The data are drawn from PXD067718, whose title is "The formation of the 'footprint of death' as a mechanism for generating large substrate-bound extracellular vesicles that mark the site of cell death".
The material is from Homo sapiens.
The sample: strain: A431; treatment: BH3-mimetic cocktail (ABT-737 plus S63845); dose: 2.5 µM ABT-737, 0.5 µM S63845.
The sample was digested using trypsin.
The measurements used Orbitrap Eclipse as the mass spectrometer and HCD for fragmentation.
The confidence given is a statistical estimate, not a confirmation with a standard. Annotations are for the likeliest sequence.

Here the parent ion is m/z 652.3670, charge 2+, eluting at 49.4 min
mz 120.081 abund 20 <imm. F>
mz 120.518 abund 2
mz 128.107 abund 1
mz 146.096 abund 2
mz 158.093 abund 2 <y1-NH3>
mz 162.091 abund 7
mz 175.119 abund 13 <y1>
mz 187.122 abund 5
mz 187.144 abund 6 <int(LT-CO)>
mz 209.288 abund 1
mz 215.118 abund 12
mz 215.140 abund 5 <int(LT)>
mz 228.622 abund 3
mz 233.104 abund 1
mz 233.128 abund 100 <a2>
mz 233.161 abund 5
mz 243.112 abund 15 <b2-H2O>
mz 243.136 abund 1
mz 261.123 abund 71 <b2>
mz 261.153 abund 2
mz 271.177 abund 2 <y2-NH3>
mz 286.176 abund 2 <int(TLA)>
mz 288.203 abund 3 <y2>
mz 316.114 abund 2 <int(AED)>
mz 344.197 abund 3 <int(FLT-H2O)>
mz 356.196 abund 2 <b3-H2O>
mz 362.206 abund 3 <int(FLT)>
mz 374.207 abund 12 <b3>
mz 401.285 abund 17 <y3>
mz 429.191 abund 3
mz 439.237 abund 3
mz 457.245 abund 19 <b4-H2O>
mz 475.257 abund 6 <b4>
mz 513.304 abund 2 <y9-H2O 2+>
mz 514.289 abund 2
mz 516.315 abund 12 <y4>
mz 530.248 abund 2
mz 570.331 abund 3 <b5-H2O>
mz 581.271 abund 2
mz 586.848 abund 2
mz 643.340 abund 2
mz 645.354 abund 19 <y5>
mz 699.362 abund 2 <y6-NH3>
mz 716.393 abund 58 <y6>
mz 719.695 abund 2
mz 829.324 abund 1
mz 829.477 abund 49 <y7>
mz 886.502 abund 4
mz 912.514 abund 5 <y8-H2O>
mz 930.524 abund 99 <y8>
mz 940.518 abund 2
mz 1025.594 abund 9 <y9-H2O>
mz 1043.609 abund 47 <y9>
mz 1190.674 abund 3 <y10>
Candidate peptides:
  (ac)-AFLTLAEDILR, probability 0.80
Precursor neutral mass: 1302.719 Da